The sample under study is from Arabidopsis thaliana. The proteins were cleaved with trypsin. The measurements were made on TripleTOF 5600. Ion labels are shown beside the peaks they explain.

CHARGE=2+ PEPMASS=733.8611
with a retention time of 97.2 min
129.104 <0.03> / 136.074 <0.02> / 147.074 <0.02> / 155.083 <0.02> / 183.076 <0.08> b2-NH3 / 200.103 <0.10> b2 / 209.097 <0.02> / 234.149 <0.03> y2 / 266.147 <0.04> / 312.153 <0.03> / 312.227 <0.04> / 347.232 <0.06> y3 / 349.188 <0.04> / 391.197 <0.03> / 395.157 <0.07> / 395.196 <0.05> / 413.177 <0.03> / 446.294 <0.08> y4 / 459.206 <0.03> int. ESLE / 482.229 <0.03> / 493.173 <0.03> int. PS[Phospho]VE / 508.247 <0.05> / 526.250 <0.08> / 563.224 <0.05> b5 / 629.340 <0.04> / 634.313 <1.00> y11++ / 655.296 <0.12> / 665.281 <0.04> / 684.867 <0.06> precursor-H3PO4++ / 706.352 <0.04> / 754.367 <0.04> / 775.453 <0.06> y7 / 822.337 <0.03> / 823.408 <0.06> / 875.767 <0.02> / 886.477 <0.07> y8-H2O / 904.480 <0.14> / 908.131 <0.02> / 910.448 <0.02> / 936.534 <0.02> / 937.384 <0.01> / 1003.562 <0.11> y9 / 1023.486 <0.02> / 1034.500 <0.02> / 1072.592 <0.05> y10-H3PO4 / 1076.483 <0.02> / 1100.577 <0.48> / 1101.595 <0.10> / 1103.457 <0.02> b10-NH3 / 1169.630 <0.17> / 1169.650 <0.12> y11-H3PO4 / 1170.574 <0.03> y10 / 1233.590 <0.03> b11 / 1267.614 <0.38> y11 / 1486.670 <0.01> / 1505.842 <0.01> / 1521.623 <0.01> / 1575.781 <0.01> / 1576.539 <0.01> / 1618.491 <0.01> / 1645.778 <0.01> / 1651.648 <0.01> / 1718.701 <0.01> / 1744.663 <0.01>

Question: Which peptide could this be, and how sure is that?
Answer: AQPS[Phospho]VESLEVLSK
Estimated confidence: very high

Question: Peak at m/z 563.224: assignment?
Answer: m/z 563.224, ion b5, the first 5 residues (AQPSV), charge 1+.

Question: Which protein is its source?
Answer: Monodehydroascorbate reductase 2 (MDAR2, Q93WJ8), residues 414 to 426 (shared; other genes: 2).

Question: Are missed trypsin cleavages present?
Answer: There are none.

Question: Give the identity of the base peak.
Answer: m/z 634.313 is assigned as y11++, that is, the last 11 residues (PSVESLEVLSK), charge 2+.